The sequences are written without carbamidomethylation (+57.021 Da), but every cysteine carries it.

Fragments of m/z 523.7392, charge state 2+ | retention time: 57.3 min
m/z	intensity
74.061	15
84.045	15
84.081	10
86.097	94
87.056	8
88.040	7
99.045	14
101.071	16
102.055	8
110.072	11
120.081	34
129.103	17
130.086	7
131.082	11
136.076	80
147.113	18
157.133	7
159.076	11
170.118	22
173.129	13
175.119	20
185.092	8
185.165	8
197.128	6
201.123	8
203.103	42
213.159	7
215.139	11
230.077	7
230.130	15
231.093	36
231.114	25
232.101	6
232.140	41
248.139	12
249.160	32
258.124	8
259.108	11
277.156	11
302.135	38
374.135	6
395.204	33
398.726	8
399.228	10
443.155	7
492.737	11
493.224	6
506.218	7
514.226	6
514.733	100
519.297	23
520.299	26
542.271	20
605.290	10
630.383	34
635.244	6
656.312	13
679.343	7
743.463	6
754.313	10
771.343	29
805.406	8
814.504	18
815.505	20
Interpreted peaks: 175.119 [y1 +R] | 232.140 [y2 +G] | 395.204 [y3 +Y] | 542.271 [y4 +F] | 656.312 [y5 +N] | 771.343 [y6 +D] | 754.313 [y6-NH3] | 258.124 [b2-H2O] | 259.108 [b2-NH3] | 374.135 [b3-NH3] | 635.244 [b5-NH3] | 101.071 [a1] | 248.139 [a2] | 514.733 [prec-H2O++] | 84.045 [imm Q-NH3] | 87.056 [imm N] | 88.040 [imm D] | 120.081 [imm F] | 136.076 [imm Y]
Call: QFDNFYGR - firm, 99%
Modifications: none
Elemental formula: C48H63N13O14
Mass error: +2.0 ppm
Matched intensity: 39%
Backbone bonds with an ion: 6 of 7
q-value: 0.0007
Precursor neutral mass: 1045.464 Da
Order not fixed by the main ion series: Q1-F2

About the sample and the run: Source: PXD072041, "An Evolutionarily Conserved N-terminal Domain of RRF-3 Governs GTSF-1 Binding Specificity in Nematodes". Species listed for the study: Caenorhabditis briggsae and Pristionchus pacificus. Experimental condition: material: whole animals (gravid adults); genotype: wild type; treatment: IgG control (rabbit IgG); time: adult; extract: immunoprecipitation. Proteins were digested with trypsin. Instrument: Q Exactive Plus, HCD.